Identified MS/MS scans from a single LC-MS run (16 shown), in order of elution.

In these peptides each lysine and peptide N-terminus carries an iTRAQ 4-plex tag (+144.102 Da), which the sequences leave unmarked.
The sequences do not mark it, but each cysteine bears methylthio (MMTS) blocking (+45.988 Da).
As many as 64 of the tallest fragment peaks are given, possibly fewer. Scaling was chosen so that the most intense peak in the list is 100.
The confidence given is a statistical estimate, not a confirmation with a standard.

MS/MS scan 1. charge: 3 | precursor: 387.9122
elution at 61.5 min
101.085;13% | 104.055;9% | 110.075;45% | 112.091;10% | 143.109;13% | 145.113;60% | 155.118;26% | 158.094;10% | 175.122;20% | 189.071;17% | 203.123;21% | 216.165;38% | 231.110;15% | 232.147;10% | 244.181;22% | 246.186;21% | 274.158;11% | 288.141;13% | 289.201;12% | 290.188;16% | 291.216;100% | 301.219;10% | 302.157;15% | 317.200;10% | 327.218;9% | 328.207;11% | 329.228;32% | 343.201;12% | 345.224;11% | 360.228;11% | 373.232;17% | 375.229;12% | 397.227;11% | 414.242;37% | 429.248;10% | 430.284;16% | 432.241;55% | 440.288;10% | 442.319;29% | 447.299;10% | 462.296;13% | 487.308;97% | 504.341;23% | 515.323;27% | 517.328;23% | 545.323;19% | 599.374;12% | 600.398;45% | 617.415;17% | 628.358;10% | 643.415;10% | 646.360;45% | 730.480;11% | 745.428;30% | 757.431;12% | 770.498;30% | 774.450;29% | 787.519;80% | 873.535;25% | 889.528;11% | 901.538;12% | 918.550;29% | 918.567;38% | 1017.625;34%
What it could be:
* VMGLIGRK, secure, 99%
Monoisotopic mass: 1160.7307 Da
Bond coverage: 6 of 7
From protein: Large ribosomal subunit protein uL3 (rplC, B5ELX9)
Organism: Acidithiobacillus ferrooxidans
What each peak is:
immonium M	104.055
b1	244.181
y1	291.216
y2-NH3	430.284
b3	432.241
y3-NH3	487.308
y3	504.341
a4	517.328
b4	545.323
y4-NH3	600.398
y4	617.415
y6-NH3	770.498
y6	787.519
y7-NH3	901.538
y7	918.567

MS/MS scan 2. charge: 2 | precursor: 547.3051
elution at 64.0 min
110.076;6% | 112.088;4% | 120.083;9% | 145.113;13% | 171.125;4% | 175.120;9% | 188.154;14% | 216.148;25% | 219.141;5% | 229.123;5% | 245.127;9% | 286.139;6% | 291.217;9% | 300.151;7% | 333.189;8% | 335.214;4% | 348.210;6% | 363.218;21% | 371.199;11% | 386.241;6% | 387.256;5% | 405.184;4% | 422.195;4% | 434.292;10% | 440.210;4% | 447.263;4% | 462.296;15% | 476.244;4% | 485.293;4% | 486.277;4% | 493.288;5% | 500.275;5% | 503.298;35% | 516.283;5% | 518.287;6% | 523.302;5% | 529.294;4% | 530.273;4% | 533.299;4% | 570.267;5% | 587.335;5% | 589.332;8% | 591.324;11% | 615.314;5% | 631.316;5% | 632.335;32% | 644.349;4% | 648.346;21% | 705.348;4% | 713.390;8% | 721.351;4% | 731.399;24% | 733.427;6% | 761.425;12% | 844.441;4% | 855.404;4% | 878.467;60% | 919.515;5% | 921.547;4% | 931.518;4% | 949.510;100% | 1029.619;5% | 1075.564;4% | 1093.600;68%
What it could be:
* AFVEGLASR, secure, 99%
Monoisotopic mass: 1092.6049 Da
Bond coverage: 7 of 8
From protein: Uncharacterized protein (DN052_15680, A0A2W1KC92)
Organism: Acidithiobacillus ferrooxidans
What each peak is:
immonium R-NH3	112.088
immonium F	120.083
y1	175.120
a1	188.154
b1	216.148
y2-NH3	245.127
internal VEG	286.139
y3	333.189
a2	335.214
b2	363.218
a3	434.292
y5	503.298
b4	591.324
y6-NH3	615.314
y6	632.335
b5	648.346
y7-H2O	713.390
y7	731.399
b6	761.425
y8	878.467
b8	919.515

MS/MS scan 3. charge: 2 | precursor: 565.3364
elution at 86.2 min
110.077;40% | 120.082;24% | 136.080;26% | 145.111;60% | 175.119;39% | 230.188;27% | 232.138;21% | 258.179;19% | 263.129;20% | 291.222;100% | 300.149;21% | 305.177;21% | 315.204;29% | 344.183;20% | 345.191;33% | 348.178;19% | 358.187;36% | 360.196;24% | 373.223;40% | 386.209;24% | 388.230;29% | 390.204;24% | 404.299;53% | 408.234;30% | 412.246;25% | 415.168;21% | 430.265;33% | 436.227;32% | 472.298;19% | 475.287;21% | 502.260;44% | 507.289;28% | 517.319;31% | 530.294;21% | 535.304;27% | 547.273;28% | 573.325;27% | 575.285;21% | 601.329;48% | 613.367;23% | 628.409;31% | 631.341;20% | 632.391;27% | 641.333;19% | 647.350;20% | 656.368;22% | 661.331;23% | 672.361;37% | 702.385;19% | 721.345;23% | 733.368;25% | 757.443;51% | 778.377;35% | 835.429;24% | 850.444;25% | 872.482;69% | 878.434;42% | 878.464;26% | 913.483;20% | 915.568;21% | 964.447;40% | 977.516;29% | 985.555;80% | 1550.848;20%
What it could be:
* LDEVAIIGR, secure, 99%
Monoisotopic mass: 1128.6625 Da
Bond coverage: 7 of 8
From protein: 5-methyltetrahydropteroyltriglutamate--homocysteine methyltransferase (metE, B5ELU7)
Organism: Acidithiobacillus ferrooxidans
What each peak is:
y1	175.119
y2	232.138
b2	373.223
b3	502.260
b4	601.329
y6	628.409
b5	672.361
y7	757.443
y8	872.482

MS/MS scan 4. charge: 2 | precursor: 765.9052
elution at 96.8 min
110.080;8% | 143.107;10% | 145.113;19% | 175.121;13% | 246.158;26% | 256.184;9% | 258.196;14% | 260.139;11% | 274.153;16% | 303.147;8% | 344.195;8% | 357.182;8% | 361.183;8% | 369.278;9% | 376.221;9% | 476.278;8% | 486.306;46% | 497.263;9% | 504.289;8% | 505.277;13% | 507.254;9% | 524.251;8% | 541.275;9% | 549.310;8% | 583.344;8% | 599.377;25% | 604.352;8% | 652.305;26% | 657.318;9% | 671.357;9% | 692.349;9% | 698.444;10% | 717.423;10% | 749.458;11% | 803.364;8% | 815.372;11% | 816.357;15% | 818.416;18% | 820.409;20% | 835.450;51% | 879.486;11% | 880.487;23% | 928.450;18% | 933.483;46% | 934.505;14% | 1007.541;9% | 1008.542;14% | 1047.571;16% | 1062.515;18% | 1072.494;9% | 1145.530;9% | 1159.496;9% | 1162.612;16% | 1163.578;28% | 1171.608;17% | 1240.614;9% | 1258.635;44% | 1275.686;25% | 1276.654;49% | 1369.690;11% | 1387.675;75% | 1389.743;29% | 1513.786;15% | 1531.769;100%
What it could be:
* ESYQYLVESIR, probable, 90%
Monoisotopic mass: 1529.7848 Da
Bond coverage: 7 of 10
From protein: Ubiquinone/menaquinone biosynthesis C-methyltransferase UbiE (ubiE, A0A2W1KLH6)
Organism: Acidithiobacillus ferrooxidans
What each peak is:
y1	175.121
a1	246.158
b1	274.153
b2	361.183
y8++	504.289
b3	524.251
b4	652.305
b5	815.372
y7	879.486
b6	928.450
y8	1007.541
y10-NH3	1240.614

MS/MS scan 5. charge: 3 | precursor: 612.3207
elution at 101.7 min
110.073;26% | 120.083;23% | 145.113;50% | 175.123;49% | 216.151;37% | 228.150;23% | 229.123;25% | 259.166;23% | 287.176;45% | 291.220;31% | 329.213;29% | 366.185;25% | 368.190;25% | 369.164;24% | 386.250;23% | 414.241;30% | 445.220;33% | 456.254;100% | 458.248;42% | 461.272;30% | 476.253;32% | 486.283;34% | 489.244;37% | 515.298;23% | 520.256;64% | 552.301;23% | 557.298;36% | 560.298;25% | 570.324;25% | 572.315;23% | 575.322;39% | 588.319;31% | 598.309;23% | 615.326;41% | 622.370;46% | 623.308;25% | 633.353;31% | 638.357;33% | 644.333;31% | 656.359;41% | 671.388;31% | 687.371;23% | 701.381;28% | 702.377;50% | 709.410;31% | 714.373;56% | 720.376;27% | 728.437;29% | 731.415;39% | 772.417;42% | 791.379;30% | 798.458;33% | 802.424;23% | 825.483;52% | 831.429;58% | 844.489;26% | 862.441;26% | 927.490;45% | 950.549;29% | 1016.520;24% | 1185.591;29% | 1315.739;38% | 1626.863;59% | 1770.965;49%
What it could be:
* M[Oxidation]LDISAAEIVETARR, probable, 90%
Monoisotopic mass: 1833.9740 Da
Bond coverage: 6 of 14
From protein: Small ribosomal subunit protein uS10 (rpsJ, B5ELX8)
Organism: Acidithiobacillus ferrooxidans
What each peak is:
y7-NH3++	414.241
b3-CH4SO	456.254
y4-NH3	486.283
b3	520.256
b4-H2O	615.326
b5	720.376
y6	731.415
y14++	772.417
y7	844.489
b7	862.441
b8-CH4SO	927.490
y12	1315.739

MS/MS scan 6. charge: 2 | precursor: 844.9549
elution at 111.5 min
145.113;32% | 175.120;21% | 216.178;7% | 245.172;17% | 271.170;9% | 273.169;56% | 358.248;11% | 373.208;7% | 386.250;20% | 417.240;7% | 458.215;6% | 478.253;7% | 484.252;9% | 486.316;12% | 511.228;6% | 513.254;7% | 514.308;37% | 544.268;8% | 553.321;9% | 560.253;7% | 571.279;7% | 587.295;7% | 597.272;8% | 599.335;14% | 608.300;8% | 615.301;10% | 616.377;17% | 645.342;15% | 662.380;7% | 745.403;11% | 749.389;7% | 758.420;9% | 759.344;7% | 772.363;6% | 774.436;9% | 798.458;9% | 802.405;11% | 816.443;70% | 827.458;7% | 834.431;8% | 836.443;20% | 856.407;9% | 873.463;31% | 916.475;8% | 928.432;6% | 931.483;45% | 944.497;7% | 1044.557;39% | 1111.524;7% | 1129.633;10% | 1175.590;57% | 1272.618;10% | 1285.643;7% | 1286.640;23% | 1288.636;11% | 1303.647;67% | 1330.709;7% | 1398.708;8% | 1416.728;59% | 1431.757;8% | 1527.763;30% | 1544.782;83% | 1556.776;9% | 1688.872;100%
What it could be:
* QIQMLDAENTLLR, secure, 99%
Monoisotopic mass: 1687.9049 Da
Bond coverage: 10 of 12
From protein: Uncharacterized protein (DN052_15095, A0A2W1KBE9)
Organism: Acidithiobacillus ferrooxidans
What each peak is:
y1	175.120
a1	245.172
b1	273.169
y6++	373.208
b2	386.250
a3	486.316
b3	514.308
y5	616.377
b4	645.342
b5	758.420
y7-H2O	798.458
y7	816.443
precursor-NH3++	836.443
b6	873.463
y8	931.483
b7	944.497
y9	1044.557
y10	1175.590
y11-H2O	1285.643
y11-NH3	1286.640
b10	1288.636
y11	1303.647
y12	1416.728

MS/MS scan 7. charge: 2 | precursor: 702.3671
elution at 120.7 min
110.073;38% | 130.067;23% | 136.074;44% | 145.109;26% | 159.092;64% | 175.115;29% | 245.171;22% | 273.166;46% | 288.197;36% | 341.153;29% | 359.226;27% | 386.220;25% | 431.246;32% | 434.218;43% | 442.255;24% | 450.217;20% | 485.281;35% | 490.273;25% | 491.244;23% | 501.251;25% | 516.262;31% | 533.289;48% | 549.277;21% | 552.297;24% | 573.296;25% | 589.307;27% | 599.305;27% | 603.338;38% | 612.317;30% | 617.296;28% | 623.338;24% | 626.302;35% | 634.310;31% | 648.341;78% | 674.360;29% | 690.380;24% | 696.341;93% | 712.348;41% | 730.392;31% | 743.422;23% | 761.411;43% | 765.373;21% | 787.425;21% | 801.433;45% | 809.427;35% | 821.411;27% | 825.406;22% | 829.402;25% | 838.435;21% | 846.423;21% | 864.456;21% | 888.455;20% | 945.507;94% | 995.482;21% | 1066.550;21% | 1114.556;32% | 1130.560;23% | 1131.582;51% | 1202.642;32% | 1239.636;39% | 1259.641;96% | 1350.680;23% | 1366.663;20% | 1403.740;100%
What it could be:
* GAWGTLAWELR, secure, 99%
Monoisotopic mass: 1402.7479 Da
Bond coverage: 9 of 10
What each peak is:
tag ion	145.109
immonium W	159.092
y1	175.115
a2	245.171
b2	273.166
y2	288.197
a3	431.246
b4	516.262
b5-H2O	599.305
y5	674.360
b6	730.392
y6	787.425
b7	801.433
y8	945.507
y9-NH3	1114.556
y9	1131.582
y10	1202.642
precursor	1403.740

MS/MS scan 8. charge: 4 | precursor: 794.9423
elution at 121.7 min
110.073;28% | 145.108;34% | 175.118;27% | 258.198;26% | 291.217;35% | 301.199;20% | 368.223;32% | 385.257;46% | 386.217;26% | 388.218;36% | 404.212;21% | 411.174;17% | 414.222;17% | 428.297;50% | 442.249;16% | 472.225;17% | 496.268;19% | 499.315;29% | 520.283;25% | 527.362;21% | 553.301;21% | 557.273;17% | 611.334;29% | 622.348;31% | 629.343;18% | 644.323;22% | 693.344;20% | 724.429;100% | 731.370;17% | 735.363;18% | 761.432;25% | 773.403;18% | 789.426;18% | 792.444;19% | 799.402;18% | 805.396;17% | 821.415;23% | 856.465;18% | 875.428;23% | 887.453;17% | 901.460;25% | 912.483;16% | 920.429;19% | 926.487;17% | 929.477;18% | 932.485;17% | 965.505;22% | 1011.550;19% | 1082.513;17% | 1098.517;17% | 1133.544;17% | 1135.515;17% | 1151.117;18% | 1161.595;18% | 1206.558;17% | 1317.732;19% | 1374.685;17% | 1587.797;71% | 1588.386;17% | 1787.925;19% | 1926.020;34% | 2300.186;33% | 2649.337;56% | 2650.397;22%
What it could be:
* IVAVPHDKVAAGYSAIRDVSDLPEPLR, probable, 90%
Monoisotopic mass: 3175.7597 Da
Bond coverage: 10 of 26
From protein: Inorganic pyrophosphatase (ppa, B7J515)
Organism: Acidithiobacillus ferrooxidans
What each peak is:
immonium H	110.073
tag ion	145.108
y1	175.118
b1	258.198
y3-NH3	368.223
y3	385.257
b3	428.297
b4	527.362
y6	724.429
internal PHDKVA	792.444
y8	926.487
y18++	965.505
y20++	1151.117
y16	1787.925
y23	2650.397

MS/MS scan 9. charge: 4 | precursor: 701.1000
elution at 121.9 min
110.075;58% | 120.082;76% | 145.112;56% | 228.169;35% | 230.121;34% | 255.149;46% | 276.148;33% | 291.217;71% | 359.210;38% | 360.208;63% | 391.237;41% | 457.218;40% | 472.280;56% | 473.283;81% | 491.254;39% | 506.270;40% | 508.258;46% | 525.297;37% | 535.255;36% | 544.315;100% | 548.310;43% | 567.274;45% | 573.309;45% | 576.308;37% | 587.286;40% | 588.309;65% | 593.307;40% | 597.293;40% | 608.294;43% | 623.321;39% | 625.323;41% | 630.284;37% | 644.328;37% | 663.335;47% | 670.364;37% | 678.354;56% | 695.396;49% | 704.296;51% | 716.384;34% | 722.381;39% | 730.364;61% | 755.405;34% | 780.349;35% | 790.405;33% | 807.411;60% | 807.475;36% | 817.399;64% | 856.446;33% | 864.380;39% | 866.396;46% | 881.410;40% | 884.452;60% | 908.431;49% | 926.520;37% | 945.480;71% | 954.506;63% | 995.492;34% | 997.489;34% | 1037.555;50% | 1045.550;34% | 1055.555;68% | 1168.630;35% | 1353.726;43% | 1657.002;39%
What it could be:
* FKNEFTLANPDQVQFM[Oxidation]DISPR, probable, 90%
Monoisotopic mass: 2800.4098 Da
Bond coverage: 6 of 20
From protein: DNA-directed RNA polymerase subunit beta (rpoB, B5ELX2)
Organism: Acidithiobacillus ferrooxidans
What each peak is:
immonium F	120.082
tag ion	145.112
y2-NH3	255.149
y3	359.210
y4	472.280
b4	807.475
y14++	817.399
y7-NH3	864.380
y7	881.410
y8-CH4SO	945.480
b6-H2O	1037.555
b9	1353.726

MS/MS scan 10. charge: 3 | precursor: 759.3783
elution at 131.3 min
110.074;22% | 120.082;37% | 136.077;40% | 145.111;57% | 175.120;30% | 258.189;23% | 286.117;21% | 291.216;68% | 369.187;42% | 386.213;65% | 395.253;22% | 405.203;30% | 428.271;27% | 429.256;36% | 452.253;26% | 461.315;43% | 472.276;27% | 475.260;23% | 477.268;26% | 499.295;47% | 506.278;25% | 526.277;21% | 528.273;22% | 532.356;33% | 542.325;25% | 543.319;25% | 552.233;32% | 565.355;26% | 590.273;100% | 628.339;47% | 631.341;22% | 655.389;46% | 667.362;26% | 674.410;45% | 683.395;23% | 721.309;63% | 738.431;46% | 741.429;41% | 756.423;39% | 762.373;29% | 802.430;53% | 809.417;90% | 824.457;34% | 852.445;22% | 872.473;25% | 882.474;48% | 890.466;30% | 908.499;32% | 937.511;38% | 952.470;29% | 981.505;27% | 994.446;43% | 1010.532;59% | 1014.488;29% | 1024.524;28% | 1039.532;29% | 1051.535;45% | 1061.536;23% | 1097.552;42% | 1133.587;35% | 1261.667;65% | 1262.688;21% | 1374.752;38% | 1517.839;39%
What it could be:
* IHGLEDVM[Oxidation]YGEMLELPGGR, probable, 95%
Monoisotopic mass: 2275.1099 Da
Bond coverage: 12 of 18
From protein: ATP synthase subunit alpha (atpA, B5ER44)
Organism: Acidithiobacillus ferrooxidans
What each peak is:
immonium H	110.074
immonium Y	136.077
tag ion	145.111
y1	175.120
b1	258.189
y4-NH3	369.187
y4	386.213
b2	395.253
y5	499.295
b8++	528.273
b4	565.355
y6	628.339
y7	741.429
b6	809.417
y8	872.473
b7	908.499

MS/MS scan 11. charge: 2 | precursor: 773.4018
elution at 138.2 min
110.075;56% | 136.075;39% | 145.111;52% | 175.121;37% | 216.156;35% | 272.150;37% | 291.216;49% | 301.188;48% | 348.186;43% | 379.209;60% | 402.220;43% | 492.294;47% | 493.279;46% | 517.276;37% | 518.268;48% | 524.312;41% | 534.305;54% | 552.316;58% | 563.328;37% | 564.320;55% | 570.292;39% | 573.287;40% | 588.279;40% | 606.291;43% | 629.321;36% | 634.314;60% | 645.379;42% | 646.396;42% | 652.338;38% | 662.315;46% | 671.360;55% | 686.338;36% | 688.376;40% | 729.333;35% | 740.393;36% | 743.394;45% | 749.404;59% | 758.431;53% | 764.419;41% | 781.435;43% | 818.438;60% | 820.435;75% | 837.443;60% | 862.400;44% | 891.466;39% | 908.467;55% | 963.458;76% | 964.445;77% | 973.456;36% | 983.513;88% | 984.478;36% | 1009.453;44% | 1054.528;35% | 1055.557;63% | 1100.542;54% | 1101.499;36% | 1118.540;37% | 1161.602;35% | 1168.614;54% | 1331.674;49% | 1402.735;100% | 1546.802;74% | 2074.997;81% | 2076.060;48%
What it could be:
* AYLAYAMSVVTGR, secure, 99%
Monoisotopic mass: 1544.8143 Da
Bond coverage: 6 of 12
From protein: DNA topoisomerase 4 subunit A (parC, A0A2W1KBN5)
Organism: Acidithiobacillus ferrooxidans
What each peak is:
immonium Y	136.075
y1	175.121
b2	379.209
b3	492.294
b4	563.328
y7	749.404
precursor-H2O++	764.419
y8	820.435
y9	983.513
y10	1054.528

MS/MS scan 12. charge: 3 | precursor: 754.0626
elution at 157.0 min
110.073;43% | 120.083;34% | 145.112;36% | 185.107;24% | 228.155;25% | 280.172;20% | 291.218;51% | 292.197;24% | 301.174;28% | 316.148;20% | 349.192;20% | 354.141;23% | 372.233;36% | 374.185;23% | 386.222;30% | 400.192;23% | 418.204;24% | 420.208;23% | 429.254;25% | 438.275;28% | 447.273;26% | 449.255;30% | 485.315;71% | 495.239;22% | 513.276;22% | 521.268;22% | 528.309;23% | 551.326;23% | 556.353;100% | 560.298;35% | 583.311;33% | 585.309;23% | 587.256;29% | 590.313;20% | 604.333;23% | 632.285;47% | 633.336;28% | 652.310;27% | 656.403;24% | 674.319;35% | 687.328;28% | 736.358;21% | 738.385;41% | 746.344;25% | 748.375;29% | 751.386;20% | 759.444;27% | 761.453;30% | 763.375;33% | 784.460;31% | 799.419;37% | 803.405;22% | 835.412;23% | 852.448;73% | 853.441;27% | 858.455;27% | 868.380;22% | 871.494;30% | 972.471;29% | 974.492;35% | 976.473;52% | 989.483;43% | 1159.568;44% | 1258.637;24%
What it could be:
* LNLALDSMVGLHNTLWYR, probable, 90%
Monoisotopic mass: 2259.1956 Da
Bond coverage: 7 of 17
What each peak is:
immonium H	110.073
internal LDS	316.148
b2	372.233
y6-NH3++	418.204
b3	485.315
y7++	495.239
b4	556.353
y5	738.385
b6	784.460
y6-NH3	835.412
b7	871.494
y7-NH3	972.471
y7	989.483

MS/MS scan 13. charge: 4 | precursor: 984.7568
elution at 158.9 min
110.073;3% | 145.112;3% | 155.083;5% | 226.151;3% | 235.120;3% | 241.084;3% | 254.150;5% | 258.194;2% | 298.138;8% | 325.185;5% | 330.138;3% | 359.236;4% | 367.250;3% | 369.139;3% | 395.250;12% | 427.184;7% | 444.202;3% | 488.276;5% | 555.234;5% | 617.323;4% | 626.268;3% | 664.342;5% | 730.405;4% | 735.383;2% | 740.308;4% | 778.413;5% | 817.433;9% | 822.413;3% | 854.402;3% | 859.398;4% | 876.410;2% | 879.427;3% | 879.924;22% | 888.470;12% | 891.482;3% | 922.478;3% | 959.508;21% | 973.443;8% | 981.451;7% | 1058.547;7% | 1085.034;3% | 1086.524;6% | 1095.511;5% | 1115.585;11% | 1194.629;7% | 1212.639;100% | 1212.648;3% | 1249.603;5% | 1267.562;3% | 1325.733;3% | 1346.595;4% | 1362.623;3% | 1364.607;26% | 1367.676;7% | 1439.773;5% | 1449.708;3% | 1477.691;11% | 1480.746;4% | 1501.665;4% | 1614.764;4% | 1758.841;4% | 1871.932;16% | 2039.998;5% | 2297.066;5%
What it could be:
* IHPGDAMDKNLYDLPAEEQANIPGVAASLEEALR, secure, 99%
Monoisotopic mass: 3934.9979 Da
Bond coverage: 22 of 33
From protein: Glutamine synthetase (glnA, B7J4K9)
Organism: Acidithiobacillus ferrooxidans
What each peak is:
immonium H	110.073
b1	258.194
internal PAE	298.138
internal NIP	325.185
y3	359.236
a2	367.250
b2	395.250
y4	488.276
internal PAEEQ	555.234
y5	617.323
internal PAEEQA	626.268
b5	664.342
y6	730.405
b6	735.383
y7	817.433
b12++	822.413
b13++	879.924
y8	888.470
y9	959.508
b8	981.451
b17++	1085.034
y11	1115.585
y12-H2O	1194.629
y12	1212.648
y13	1325.733
b10	1367.676
y14	1439.773
b25-NH3++	1480.746
b13	1758.841
b14	1871.932
b16	2039.998

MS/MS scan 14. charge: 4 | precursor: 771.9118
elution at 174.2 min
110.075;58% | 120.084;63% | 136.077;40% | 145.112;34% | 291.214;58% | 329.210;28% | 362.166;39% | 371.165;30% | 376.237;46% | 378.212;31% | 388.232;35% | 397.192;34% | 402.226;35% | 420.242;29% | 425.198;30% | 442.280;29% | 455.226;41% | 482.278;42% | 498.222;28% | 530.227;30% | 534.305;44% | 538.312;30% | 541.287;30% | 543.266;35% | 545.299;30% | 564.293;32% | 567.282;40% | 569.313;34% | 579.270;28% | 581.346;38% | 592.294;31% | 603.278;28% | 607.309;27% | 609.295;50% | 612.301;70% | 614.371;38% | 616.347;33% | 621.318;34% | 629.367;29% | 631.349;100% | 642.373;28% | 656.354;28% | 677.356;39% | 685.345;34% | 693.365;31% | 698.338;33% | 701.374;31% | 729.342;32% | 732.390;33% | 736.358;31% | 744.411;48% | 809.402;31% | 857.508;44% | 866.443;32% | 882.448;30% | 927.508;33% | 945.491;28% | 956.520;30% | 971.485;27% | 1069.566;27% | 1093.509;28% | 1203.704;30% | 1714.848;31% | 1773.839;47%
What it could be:
* QQHALSGIDELSQYVDSLVIIPNEK, probable, 90%
Monoisotopic mass: 3083.6383 Da
Bond coverage: 7 of 24
From protein: Cell division protein FtsZ (ftsZ, A0A2W1KUG3)
Organism: Acidithiobacillus ferrooxidans
What each peak is:
immonium Y	136.077
y1	291.214
y3	534.305
b4-NH3	592.294
b10++	612.301
y4	631.349
y6	857.508
b7	866.443
b14	1714.848

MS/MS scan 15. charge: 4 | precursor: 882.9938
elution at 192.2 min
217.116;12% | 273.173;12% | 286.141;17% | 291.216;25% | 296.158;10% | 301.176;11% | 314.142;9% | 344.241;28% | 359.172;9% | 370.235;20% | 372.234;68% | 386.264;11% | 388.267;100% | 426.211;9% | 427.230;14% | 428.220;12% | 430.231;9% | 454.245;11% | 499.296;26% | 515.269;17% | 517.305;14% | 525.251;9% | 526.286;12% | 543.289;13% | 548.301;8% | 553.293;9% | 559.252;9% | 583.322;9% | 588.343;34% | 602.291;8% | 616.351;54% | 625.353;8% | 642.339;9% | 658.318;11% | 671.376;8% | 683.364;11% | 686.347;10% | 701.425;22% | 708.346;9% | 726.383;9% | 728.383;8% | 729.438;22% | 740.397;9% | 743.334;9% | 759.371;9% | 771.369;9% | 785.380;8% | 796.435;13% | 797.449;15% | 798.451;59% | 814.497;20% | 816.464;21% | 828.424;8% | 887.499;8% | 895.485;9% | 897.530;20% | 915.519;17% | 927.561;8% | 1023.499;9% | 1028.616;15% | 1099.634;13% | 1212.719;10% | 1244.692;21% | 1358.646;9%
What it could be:
* AGVPFISVLTDPTMGGVSASLATLGDILIAEPK, probable, 90%
Monoisotopic mass: 3527.9404 Da
Bond coverage: 14 of 32
From protein: Acetyl-coenzyme A carboxylase carboxyl transferase subunit beta (accD, A0A2W1KC58)
Organism: Acidithiobacillus ferrooxidans
What each peak is:
y1	291.216
a3	344.241
b3	372.234
y2	388.267
y3-H2O	499.296
y3	517.305
y4	588.343
b5	616.351
y5	701.425
b6	729.438
b7-H2O	798.451
y6	814.497
b7	816.464
b8-H2O	897.530
b9	1028.616
y9	1099.634
y10	1212.719
b11	1244.692

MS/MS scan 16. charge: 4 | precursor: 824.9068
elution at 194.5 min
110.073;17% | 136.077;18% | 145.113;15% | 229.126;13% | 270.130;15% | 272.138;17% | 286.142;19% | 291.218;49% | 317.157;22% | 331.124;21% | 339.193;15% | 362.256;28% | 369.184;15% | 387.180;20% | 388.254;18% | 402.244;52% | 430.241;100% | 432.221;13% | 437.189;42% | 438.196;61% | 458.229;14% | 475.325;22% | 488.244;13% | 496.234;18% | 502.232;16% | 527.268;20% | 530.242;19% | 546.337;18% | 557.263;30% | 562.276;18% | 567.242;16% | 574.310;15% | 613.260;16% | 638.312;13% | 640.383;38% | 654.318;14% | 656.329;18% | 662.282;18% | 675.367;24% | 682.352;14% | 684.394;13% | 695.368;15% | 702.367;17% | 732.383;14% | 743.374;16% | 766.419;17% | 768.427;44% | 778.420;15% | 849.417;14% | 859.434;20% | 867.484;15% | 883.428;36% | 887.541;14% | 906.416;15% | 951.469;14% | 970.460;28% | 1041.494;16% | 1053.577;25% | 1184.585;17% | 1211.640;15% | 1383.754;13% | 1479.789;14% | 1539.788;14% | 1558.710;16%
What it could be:
* DGIPLQVEGMSEDVADTVAALASGMCALAK, probable, 90%
Monoisotopic mass: 3295.6052 Da
Bond coverage: 11 of 29
From protein: Dynein regulation protein LC7 (DN052_02115, A0A2W1K4W0)
Organism: Acidithiobacillus ferrooxidans
What each peak is:
y1	291.218
b2	317.157
y2	362.256
a3	402.244
b3	430.241
b5	640.383
y5	695.368
b6	768.427
y7	883.428
y8	970.460
y9	1041.494
b9	1053.577

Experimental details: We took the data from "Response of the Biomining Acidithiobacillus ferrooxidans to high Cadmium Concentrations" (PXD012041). organism=Acidithiobacillus ferrooxidans ATCC 53993. Conditions of this sample: strain: ATCC 53993; material: cells; itraq mix: control (114), adapted to 100 mM CdSO4 (115), 60 min shock in 75 mM CdSO4 (116). The protease here was trypsin. Spectrometer: TripleTOF 5600.